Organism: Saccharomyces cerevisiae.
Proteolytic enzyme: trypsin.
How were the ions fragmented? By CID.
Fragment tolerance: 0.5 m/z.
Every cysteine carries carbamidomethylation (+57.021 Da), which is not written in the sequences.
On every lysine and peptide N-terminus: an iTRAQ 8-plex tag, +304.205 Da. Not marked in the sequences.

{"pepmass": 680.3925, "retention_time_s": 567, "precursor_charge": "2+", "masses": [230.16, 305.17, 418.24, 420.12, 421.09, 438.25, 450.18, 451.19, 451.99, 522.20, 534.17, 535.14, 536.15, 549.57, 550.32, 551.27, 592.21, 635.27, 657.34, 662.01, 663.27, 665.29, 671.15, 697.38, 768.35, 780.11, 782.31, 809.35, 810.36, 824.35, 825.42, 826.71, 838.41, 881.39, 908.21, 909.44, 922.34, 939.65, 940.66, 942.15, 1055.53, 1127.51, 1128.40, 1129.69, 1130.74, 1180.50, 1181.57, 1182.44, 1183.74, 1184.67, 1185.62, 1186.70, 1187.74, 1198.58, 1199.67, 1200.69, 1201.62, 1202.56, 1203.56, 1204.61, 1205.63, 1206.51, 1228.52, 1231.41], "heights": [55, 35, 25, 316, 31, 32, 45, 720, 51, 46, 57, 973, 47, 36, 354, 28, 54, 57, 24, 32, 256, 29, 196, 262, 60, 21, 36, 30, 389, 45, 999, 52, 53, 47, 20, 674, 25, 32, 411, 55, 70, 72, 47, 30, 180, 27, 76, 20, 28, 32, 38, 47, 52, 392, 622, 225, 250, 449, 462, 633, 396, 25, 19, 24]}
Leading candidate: DDGAFVK, high, 99%
Modified residues: only the fixed ones | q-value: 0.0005 | Protein match: Large ribosomal subunit protein uL16 (RPL10, P41805) | Measured neutral mass: 1358.770 Da
Marked peaks:
mz,ion
420.12,b1
421.09,b1 M+1
451.19,y1
535.14,b2
536.15,b2 M+1
550.32,y2
551.27,y2 M+1
592.21,b3
635.27,a4
663.27,b4
671.15,prec-H2O^2
697.38,y3
768.35,y4
782.31,a5
810.36,b5
825.42,y5
881.39,a6
909.44,b6
940.66,y6